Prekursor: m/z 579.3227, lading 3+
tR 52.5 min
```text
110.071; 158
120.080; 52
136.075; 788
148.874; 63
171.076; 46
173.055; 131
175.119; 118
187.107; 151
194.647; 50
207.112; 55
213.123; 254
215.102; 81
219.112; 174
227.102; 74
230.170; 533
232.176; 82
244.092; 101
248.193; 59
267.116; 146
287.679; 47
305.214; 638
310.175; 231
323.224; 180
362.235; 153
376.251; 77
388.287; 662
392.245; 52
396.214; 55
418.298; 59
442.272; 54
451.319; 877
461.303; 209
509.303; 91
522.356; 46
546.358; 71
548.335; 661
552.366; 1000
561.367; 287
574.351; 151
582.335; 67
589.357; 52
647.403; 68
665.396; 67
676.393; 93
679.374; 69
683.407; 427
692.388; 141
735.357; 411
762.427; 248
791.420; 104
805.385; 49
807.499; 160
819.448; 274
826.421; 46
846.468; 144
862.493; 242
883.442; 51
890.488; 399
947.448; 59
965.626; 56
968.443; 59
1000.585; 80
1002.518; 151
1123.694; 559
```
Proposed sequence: K[TMTpro]DVDGAYMTK[TMTpro]
Certainty: 0.98
Runners-up: none
Molecular formula: C64[13C]14H128N14[15N]4O23S
Calculated monoisotopic mass: 1734.9472 Da
Matched intensity: 46%
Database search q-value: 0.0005
Protein match: Keratin, type II cytoskeletal 1 (KRT1, P04264)
Location: 289-298
Species: Homo sapiens
Precursor neutral mass: 1734.946 Da
Stretches of unproven order: K1-D2
Labelled peaks: 136.075 -> Y immonium, 244.092 -> internal DGA, 305.214 -> cleaved tag, 451.319 -> y1, 548.335 -> b2, 552.366 -> y2, 647.403 -> b3, 665.396 -> y3-H2O, 683.407 -> y3, 762.427 -> b4, 819.448 -> b5, 846.468 -> y4, 862.493 -> a6, 890.488 -> b6

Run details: Taxonomy: Mus musculus. Sample conditions: material: chondrocytes; extract: total protein (unenriched); fraction: 12. Cleavage enzyme: trypsin. The mass spectrometer used for acquisition was Orbitrap Fusion Lumos.